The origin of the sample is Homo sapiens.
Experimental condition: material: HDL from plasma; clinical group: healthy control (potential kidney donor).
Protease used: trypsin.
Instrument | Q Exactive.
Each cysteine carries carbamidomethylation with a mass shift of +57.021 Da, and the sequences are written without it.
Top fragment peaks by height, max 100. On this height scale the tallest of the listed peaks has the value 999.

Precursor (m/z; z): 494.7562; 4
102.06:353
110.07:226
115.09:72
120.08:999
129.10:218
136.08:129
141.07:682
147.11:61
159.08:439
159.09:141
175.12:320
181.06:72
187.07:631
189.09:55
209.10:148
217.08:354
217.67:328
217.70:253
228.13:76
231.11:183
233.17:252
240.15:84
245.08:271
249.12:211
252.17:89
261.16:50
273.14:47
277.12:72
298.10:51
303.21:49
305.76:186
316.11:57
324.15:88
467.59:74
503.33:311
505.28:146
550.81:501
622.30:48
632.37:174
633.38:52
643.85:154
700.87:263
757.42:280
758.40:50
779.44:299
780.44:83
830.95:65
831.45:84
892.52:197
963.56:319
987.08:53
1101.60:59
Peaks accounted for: 175.12 (y1) | 303.21 (y2) | 503.33 (y4) | 252.17 (y4(2+)) | 632.37 (y5) | 779.44 (y6) | 892.52 (y7) | 963.56 (y8) | 550.81 (y9(2+)) | 643.85 (y10(2+)) | 700.87 (y11(2+)) | 467.59 (y11(3+)) | 757.42 (y12(2+)) | 505.28 (y12(3+)) | 830.95 (y13(2+)) | 187.07 (b2) | 316.11 (b3) | 298.10 (b3-H2O) | 159.08 (a2) | 189.09 (ES-CO internal) | 209.10 (HA internal) | 217.08 (ES internal) | 228.13 (LN internal) | 233.17 (FL-CO internal) | 245.08 (DE internal) | 249.12 (EF-CO internal) | 261.16 (FL internal) | 277.12 (EF internal) | 324.15 (WH internal) | 102.06 (imm(E)) | 110.07 (imm(H)) | 120.08 (imm(F)) | 159.09 (imm(W)) | 831.45 (y13(2+)+i)
Possible identities:
- ADEFLNWHALFESIKR, confident, 99%
PTMs: none
Precursor mass error: +0.3 ppm
Protein match: Keratinocyte differentiation-associated protein (KRTDAP, P60985)
Location: 60-75
Order taken from the database: A1-D2, S13-I14